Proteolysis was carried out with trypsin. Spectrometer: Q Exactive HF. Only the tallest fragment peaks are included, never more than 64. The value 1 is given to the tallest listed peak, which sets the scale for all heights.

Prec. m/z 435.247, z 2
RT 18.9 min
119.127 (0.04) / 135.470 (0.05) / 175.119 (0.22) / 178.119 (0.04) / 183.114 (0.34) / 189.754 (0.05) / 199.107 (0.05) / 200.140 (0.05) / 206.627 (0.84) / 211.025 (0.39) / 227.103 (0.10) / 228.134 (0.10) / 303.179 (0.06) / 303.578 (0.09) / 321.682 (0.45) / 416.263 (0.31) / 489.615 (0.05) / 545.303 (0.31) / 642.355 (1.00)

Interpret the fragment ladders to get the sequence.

Converting the precursor at m/z 435.247 (2+) to neutral mass gives 868.479 Da.

The y series goes from the C-terminus, and its starting value is water plus a proton (19.018):
y1 175.119: +156.101 = R
y2 303.179: +128.060 = Q
y3 416.263: +113.084 = L/I
y4 545.303: +129.040 = E
y5 642.355: +97.052 = P
MH+ minus the last y ion: 227.13 = tentatively A + R, or L/I + N, or Q + V, order unknown

Result: <227.13>PELQR, incomplete where a mass is shown. L stands for leucine or isoleucine, which have the same mass.

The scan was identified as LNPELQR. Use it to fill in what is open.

- LN: calculated 227.127, observed 227.13
Its calculated mass is 868.477 Da, and the precursor gives 868.479.

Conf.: very strong, 99%
Peak identities: 175.119 y1, 303.179 y2, 416.263 y3, 545.303 y4, 642.355 y5, 321.682 y5^2, 228.134 b2, 200.140 a2, 199.107 int(PE-CO), 227.103 int(PE)